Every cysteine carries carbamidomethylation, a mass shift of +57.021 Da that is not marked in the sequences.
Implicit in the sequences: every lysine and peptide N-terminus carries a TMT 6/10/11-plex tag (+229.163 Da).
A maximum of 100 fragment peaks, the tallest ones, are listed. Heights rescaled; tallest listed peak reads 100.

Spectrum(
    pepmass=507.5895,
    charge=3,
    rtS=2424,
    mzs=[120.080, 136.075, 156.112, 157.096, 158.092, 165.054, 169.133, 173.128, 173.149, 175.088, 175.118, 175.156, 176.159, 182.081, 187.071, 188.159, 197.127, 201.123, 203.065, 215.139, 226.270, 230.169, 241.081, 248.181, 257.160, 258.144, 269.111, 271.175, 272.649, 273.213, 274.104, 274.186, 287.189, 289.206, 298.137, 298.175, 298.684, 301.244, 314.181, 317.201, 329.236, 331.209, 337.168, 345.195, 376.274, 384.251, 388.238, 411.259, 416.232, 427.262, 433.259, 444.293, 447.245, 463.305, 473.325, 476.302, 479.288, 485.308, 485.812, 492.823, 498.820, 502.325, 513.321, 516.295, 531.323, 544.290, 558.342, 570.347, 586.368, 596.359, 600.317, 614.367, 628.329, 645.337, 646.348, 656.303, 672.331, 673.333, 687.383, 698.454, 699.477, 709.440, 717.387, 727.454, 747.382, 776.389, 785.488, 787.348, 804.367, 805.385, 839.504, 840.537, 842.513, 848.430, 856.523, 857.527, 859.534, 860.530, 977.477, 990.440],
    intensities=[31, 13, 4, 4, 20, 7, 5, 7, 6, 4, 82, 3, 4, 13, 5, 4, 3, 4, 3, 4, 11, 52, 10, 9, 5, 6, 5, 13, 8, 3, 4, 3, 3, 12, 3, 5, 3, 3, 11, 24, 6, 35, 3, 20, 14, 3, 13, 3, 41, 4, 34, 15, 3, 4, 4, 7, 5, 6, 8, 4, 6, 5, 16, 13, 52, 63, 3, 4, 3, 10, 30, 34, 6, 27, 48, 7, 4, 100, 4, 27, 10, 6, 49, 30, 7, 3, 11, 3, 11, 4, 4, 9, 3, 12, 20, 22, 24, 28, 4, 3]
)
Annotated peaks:
internal GV: 157.096
y1-NH3: 158.092
internal SL-CO: 173.128
y1: 175.118
internal AD: 187.071
internal SL: 201.123
internal DS: 203.065
tag ion: 230.169
y2-NH3: 257.160
internal SLG: 258.144
internal ADS: 274.104
y2: 274.186
y3-NH3: 314.181
a1: 317.201
y3: 331.209
b1: 345.195
a2: 388.238
b2: 416.232
y4-NH3: 427.262
y4: 444.293
a3: 516.295
y5: 531.323
b3: 544.290
a4: 645.337
y6: 646.348
b4-NH3: 656.303
b4: 673.333
y7: 717.387
b5-NH3: 787.348
b5: 804.367
y8: 848.430
y9: 977.477
b7: 990.440
Putative peptide: DAQEMADSLGVR
Match probability: 99%
PTMs: only the fixed ones
Elemental formula: C59[13C]4H106N17[15N]O23S
Calculated mass: 1519.7503 Da
Precursor error: -2.4 ppm
Explained intensity: 55%
Source protein: Eukaryotic translation initiation factor 5B (EIF5B, O60841)
Taxon: Homo sapiens
Stretches of unproven order: none

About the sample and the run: The analysed material came from Homo sapiens. Sample details: strain: SaOS-2; material: osteosarcoma cells; tmt mix: MST4 overexpression and empty vector control, three replicates each. Digestion protease: trypsin. Fragmentation: HCD; instrument: Orbitrap Fusion.